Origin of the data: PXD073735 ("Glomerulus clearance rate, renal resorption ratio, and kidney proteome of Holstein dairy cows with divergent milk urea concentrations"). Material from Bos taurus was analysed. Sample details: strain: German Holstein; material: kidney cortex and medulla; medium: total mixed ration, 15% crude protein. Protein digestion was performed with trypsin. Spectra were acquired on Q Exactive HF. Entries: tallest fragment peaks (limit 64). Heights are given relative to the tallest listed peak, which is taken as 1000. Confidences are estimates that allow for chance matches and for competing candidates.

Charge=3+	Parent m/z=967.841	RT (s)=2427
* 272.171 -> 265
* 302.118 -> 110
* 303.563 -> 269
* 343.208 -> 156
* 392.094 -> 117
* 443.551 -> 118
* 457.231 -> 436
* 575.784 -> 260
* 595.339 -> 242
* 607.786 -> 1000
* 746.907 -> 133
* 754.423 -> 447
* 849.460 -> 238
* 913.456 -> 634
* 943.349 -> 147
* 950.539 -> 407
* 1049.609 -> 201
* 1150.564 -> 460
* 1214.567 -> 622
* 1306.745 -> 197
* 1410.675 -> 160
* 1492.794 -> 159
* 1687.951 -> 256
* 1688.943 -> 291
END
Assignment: KAVQGGAAAPVVGTVQGPVPGM(ox)PPM(ox)TQAPR
Match confidence: 0.90
Alternative assignments: nothing close
Mods: oxidation on M22 and oxidation on M25
Molecular formula: C125H209N37O38S2
Intensity explained: 87%
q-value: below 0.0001
Protein's organism: Bos taurus
Stretches of unproven order: K1-A9, P10-V11, G13-V15, Q16-G17, P18-V19, P20-M22, P23-Q27, P29-R30
What each peak is: y2 at 272.17, internal PGM(ox) at 302.12, y3 at 343.21, y8++ at 457.23, y11-CH4SO++ at 575.78, b14-H2O++ at 595.34, y11++ at 607.79, b9 at 754.42, y8-CH4SO at 849.46, y8 at 913.46, b11 at 950.54, b12 at 1049.61, y11-CH4SO at 1150.56, y11 at 1214.57, b15 at 1306.75, y13 at 1410.68, b19 at 1687.95, b19 iso1 at 1688.94